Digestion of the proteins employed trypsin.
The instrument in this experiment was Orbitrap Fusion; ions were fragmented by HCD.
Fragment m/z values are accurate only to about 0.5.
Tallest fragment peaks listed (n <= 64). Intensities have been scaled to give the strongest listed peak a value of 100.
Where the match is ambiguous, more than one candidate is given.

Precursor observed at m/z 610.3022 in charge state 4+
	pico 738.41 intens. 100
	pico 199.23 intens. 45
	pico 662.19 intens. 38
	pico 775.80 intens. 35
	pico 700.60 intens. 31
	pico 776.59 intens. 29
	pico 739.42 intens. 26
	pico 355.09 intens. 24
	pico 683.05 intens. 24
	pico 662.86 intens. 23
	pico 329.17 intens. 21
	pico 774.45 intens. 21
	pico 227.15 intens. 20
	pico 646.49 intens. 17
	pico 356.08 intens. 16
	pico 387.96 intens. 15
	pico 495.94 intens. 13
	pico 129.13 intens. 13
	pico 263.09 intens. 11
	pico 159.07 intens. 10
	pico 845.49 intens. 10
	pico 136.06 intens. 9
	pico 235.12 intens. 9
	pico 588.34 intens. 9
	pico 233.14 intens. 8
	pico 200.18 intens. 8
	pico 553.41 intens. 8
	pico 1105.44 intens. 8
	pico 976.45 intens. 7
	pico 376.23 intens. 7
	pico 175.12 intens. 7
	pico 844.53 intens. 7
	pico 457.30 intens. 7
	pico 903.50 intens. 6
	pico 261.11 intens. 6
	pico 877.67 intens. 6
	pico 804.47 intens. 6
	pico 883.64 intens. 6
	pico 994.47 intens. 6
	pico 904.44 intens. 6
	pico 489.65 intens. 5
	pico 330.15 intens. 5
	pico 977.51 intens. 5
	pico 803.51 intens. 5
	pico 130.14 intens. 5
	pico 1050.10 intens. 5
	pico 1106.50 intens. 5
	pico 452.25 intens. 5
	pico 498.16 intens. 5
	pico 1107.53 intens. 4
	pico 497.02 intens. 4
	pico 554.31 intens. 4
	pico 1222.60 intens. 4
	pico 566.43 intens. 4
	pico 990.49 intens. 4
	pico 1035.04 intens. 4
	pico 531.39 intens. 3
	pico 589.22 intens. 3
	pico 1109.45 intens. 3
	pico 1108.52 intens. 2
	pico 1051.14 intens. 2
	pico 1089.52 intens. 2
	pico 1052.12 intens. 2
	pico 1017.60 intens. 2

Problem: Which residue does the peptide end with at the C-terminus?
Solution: R, arginine.

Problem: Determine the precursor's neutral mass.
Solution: The expression (m/z − 1.00728) × 4 evaluates to 2437.180 Da.

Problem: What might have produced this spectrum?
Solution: ILIDIREYWMDSEGEMKPGR
Certainty: 99%

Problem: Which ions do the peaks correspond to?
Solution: 738.41: y(18)(3+); 199.23: a(2); 662.19: y(16)(3+); 775.80: y(19)(3+); 700.60: y(17)(3+); 329.17: y(3); 774.45: y(7); 227.15: b(2); 387.96: y(7)(2+); 495.94: y(9)(2+); 159.07: imm W; 136.06: imm Y; 588.34: y(5); 553.41: y(10)(2+); 1105.44: y(10); 175.12: y(1); 457.30: y(4); 903.50: y(8); 1050.10: y(17)(2+); 452.25: y(8)(2+); 990.49: y(9); 589.22: y(5) M+1